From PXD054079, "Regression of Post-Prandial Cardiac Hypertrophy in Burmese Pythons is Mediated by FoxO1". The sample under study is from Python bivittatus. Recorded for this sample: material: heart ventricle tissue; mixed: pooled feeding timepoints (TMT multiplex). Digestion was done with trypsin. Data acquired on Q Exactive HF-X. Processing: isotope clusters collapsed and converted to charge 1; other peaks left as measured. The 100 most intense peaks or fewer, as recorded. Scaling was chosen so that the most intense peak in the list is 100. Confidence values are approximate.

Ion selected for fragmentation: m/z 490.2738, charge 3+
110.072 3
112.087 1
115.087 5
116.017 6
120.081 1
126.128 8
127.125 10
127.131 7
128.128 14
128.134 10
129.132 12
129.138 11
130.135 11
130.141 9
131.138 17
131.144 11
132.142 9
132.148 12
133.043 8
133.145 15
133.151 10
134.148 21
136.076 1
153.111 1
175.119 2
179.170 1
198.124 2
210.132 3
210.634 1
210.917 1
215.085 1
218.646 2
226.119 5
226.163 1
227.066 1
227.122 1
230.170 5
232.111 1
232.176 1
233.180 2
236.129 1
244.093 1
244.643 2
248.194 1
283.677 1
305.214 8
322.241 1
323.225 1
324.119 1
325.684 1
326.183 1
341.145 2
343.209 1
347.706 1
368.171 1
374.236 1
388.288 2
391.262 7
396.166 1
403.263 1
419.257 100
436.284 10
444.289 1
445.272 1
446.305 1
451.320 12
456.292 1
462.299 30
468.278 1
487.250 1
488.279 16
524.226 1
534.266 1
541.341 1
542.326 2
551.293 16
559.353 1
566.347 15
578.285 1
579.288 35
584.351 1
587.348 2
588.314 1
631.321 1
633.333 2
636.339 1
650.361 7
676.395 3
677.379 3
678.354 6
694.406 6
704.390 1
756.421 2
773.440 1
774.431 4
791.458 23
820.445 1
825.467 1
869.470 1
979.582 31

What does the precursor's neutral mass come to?
Subtract 1.00728 from the m/z and multiply the result by 3: 1467.800 Da.

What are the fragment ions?
451.320 -> y1+; 226.163 -> y1++; 566.347 -> y2+; 283.677 -> y2++; 694.406 -> y3+; 347.706 -> y3++; 791.458 -> y4+; 419.257 -> b1+; 579.288 -> b2+; 678.354 -> b3+; 676.395 -> y3-H2O+; 677.379 -> y3-NH3+; 773.440 -> y4-H2O+; 774.431 -> y4-NH3+; 391.262 -> a1+; 551.293 -> a2+; 650.361 -> a3+; 198.124 -> internal-PQ-CO; 226.119 -> internal-PQ; 244.093 -> internal-QD; 341.145 -> internal-PQD; 133.043 -> Imm-C(cam); 305.214 -> intact tag; 126.128 -> reporter; 127.125 -> reporter; 127.131 -> reporter; 128.128 -> reporter; 128.134 -> reporter; 129.132 -> reporter; 129.138 -> reporter; 130.135 -> reporter; 130.141 -> reporter; 131.138 -> reporter; 131.144 -> reporter; 132.142 -> reporter; 132.148 -> reporter; 133.145 -> reporter; 133.151 -> reporter; 134.148 -> reporter; 227.122 -> internal-PQ 13C

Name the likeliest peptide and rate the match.
  (tmtpro)-NC(cam)VPQDK(tmtpro) 99%